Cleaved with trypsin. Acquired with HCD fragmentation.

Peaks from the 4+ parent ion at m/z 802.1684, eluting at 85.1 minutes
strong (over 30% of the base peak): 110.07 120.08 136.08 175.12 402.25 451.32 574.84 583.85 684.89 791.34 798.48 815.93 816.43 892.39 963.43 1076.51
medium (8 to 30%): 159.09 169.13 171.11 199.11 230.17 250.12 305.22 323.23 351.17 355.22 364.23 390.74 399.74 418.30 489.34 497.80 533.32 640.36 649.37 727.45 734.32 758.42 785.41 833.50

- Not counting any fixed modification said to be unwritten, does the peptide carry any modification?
  Affirmative: a TMTpro tag on the N-terminus and carbamidomethylation on C24.

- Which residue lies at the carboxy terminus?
  R (arginine).

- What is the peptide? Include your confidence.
  (tmtpro)-AIHTAPVATMAFDPTSTLLATGGC(cam)DGAVR
Assignment confidence: 90%

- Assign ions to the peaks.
  110.07  immonium H
120.08  immonium F
171.11  internal-VA
175.12  y1
199.11  internal-PT
305.22  cleaved tag
355.22  b4-H2O++
364.23  b4++
390.74  b5-H2O++
399.74  b5++
402.25  y4
489.34  b2
497.80  b7++
533.32  b8++
574.84  b9-H2O++
583.85  b9++
640.36  b10-H2O++
649.37  b10++
684.89  b11++
727.45  b4
734.32  y7
758.42  b12++
791.34  y8
798.48  b5
815.93  b13++
816.43  b13++ M+1
892.39  y9
963.43  y10
1076.51  y11

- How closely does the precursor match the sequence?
  +6.6 ppm, based on a calculated m/z of 802.1631.

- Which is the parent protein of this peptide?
  Transducin beta-like protein 3 (TBL3, Q12788), residues 106 to 134.